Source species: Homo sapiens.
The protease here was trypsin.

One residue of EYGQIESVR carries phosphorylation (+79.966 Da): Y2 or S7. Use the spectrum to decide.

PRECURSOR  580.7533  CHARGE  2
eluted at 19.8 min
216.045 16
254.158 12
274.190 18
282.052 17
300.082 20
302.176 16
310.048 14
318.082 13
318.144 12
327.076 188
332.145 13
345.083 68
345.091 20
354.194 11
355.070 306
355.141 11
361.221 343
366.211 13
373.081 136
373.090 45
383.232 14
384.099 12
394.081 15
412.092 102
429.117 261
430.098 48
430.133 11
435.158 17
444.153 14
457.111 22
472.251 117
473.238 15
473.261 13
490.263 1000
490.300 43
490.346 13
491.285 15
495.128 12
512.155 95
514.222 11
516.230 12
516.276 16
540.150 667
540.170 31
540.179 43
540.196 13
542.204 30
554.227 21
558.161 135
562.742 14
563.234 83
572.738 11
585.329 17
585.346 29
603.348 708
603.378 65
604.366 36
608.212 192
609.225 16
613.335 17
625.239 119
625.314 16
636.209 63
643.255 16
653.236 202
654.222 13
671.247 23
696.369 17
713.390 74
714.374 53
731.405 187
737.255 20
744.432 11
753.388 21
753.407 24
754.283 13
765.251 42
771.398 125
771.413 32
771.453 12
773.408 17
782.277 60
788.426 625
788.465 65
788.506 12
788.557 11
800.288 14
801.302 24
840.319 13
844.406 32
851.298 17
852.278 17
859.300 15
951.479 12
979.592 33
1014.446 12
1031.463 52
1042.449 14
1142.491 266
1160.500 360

Y2 carries the modification: EY[Phospho]GQIESVR. Fits Y2, not S7: y4 at 490.263, y5 at 603.348 and y7 at 788.426.

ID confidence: 0.99
What each peak is: imm. Y(ph) at 216.045; y2 at 274.190; y5++ at 302.176; a2 at 345.083; b2-H2O at 355.070; y3 at 361.221; y6++ at 366.211; b2 at 373.081; b3-H2O at 412.092; Y[Phospho]GQ internal at 429.117; b3 at 430.098; y4-H2O at 472.251; y4-NH3 at 473.238; y4 at 490.263; y8++ at 516.230; b4-H2O at 540.150; Y[Phospho]GQI internal at 542.204; b4 at 558.161; y5-H2O at 585.329; y5 at 603.348; b5-H2O at 653.236; b5-NH3 at 654.222; b5 at 671.247; y6-H2O at 713.390; y6-NH3 at 714.374; y6 at 731.405; y7-NH3 at 771.398; b6-H2O at 782.277; y7 at 788.426; b6 at 800.288; y8 at 1031.463; p at 1160.500